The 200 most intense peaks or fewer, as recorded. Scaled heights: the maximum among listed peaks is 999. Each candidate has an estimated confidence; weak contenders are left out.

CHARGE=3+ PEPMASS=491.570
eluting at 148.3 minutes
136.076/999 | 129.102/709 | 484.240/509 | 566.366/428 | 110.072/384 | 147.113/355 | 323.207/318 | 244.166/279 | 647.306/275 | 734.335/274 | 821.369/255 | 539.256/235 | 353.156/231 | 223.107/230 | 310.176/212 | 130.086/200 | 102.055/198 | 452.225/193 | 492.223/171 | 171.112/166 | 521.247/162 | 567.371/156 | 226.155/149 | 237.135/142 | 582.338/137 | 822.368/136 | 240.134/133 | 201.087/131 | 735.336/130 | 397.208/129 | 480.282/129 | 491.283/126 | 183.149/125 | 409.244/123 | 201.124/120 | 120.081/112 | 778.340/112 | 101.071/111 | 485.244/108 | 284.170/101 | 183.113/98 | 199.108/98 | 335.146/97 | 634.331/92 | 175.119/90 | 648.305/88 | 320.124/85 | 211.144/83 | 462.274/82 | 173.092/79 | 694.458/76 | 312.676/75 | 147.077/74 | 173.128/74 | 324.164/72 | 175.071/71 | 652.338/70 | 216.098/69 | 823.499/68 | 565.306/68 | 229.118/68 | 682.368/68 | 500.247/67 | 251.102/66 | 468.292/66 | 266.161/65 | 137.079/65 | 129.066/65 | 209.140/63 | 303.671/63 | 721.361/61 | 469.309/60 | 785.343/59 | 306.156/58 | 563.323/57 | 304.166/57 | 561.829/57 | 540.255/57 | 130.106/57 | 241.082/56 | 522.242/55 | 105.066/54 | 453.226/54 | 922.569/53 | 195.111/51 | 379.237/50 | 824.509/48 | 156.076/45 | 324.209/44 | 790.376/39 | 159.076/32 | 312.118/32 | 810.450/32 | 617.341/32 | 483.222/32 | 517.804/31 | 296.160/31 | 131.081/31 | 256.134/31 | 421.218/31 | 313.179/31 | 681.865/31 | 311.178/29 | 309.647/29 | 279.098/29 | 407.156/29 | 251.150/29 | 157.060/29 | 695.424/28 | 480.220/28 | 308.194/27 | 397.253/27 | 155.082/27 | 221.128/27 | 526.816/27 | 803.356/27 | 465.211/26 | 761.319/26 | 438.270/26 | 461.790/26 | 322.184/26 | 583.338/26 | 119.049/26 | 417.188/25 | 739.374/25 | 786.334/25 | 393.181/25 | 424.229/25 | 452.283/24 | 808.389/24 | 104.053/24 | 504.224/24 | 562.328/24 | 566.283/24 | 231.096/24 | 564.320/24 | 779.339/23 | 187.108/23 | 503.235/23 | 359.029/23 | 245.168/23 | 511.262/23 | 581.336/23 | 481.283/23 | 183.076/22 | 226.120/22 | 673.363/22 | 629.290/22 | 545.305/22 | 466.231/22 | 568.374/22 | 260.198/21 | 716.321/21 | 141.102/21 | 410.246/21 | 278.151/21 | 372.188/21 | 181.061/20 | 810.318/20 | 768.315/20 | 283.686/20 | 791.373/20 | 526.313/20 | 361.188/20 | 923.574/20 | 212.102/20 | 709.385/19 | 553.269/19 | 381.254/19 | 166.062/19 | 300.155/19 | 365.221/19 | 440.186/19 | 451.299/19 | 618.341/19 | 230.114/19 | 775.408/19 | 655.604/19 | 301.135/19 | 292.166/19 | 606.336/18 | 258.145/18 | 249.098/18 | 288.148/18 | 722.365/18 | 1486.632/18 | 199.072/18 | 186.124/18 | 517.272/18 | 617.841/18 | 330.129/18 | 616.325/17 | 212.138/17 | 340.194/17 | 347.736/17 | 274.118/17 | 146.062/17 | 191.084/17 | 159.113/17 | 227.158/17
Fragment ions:
101.07 → Q immonium
110.07 → H immonium
129.10 → y1-H2O
130.09 → y1-NH3
130.11 → y1-H2O iso1
136.08 → Y immonium
137.08 → Y immonium iso1
147.08 → y2-NH3^2
147.11 → y1
157.06 → internal-SS-H2O
159.11 → internal-VS-CO
173.13 → internal-SL-CO
175.07 → internal-SS
183.11 → internal-SL-H2O
187.11 → internal-VS
199.07 → b2-NH3
199.11 → y3^2
201.12 → internal-SL
209.14 → internal-HV-CO
216.10 → b2
223.11 → internal-SY-CO
237.14 → internal-HV
251.10 → internal-SY
292.17 → y2-H2O
306.16 → internal-HVS-H2O
310.18 → y2
311.18 → y2 iso1
324.16 → internal-HVS
335.15 → b3-H2O
353.16 → b3
361.19 → b7-H2O^2
397.21 → y3
424.23 → a4
452.23 → b4
453.23 → b4 iso1
466.23 → y4-H2O
484.24 → y4
485.24 → y4 iso1
511.26 → a5
521.25 → b5-H2O
539.26 → b5
540.26 → b5 iso1
629.29 → y5-H2O
634.33 → b6-H2O
647.31 → y5
648.31 → y5 iso1
652.34 → b6
716.32 → y6-H2O
721.36 → b7-H2O
722.37 → b7-H2O iso1
734.34 → y6
735.34 → y6 iso1
739.37 → b7
803.36 → y7-H2O
808.39 → b8-H2O
821.37 → y7
822.37 → y7 iso1
Candidates, best first:
  SQHVSLSSYSSYK: 99%
Mods: none
Formula: C64H97N17O23
Matched intensity: 52%
Bonds covered: 11 of 12
Taxon: Homo sapiens
Likely also present: TPPLATQEAEVEKPPKPK/4 at m/z 490.77, with y2 244.17, b3 296.16, b4 409.24, y4 469.31, b5 480.28, y5 566.37, y6 694.46, b7 709.39, y7 823.50, y8 922.57

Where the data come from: Sample origin: Homo sapiens. Sample details: material: ejaculated spermatozoa. The protease used was trypsin. The data were collected using HCD fragmentation.